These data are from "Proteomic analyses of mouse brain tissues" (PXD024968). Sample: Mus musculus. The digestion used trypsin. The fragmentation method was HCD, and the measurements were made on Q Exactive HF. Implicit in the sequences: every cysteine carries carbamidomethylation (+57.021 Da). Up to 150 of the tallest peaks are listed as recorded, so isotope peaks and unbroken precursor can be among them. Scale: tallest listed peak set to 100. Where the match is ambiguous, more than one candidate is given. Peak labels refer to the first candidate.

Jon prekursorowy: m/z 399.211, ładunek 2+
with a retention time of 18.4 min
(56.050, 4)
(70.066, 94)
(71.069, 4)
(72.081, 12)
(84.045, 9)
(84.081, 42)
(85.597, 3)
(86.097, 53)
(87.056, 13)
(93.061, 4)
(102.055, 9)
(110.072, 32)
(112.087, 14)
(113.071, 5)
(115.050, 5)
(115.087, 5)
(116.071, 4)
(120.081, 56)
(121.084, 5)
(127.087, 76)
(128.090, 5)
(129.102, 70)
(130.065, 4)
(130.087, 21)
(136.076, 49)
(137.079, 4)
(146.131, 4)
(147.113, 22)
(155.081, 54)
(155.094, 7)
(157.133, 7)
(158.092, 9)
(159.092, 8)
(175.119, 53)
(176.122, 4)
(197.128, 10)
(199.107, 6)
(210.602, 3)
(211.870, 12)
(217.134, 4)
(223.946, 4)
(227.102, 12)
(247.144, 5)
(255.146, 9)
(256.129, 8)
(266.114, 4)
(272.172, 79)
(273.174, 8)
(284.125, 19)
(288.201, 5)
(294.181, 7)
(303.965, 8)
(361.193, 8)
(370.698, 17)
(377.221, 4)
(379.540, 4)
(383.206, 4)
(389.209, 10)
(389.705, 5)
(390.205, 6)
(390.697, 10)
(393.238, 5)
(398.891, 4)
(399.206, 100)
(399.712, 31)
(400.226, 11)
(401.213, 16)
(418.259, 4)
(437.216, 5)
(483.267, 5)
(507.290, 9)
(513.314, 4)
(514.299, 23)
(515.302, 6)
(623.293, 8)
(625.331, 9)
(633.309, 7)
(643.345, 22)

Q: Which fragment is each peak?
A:
y1	175.119
y2	272.172
y3	401.213
y4	514.299
y5	643.345
y6^2+	370.698
b2	155.081
b3	284.125
y1-NH3	158.092
y2-NH3	255.146
y3-H2O	383.206
y5-H2O	625.331
b3-H2O	266.114
a2	127.087
a3	256.129
prec-H2O^2+	390.205
prec-NH3^2+	390.697
internal PE-CO	199.107
internal PE	227.102
imm(P)	70.066
imm(E-H2O)	84.045
imm(L/I)	86.097
imm(E)	102.055
imm(R-NH3)	112.087
imm(P) 13C	71.069
a2 13C	128.090
y1 13C	176.122
y2 13C	273.174
y4 13C	515.302

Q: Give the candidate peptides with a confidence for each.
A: GPEIEPR [99%]

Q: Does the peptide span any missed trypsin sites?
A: Zero.

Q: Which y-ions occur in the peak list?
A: y1, y2, y3, y4, y5 and y6.